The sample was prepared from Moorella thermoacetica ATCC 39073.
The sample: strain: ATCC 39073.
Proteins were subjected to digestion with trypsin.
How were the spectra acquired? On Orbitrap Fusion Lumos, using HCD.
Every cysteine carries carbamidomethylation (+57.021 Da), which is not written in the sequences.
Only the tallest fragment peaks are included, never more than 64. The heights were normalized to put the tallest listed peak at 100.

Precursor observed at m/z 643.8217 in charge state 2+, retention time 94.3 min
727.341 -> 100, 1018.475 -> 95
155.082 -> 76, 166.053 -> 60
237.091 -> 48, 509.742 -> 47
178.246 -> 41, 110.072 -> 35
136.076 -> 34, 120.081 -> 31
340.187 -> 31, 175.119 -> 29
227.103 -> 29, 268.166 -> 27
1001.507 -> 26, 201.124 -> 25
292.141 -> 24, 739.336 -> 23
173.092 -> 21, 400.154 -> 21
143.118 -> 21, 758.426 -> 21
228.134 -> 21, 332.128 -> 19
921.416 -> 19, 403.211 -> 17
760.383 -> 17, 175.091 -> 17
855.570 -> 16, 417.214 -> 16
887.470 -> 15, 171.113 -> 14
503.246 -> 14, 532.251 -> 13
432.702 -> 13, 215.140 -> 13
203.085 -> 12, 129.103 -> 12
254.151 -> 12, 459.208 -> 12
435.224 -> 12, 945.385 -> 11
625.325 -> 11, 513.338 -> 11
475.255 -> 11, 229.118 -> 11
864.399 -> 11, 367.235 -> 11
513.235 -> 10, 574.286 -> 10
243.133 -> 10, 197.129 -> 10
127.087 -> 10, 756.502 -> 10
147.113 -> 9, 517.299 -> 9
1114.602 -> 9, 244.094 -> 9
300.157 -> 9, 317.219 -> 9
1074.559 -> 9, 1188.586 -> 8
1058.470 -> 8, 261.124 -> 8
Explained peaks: 136.076 imm. Y, 143.118 a2, 166.053 y1, 171.113 b2, 173.092 y2-CH4SO, 237.091 y2, 367.235 b4-H2O, 400.154 y3, 513.235 y4, 739.336 y6
Rank 1: LGITYPEIYAM(ox) [very high, 99%]
Mods: oxidation on M11 | Formula: C60H91N11O18S | Calculated monoisotopic mass: 1285.6264 Da | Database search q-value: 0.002 | Cleavage: one end was not made by the enzyme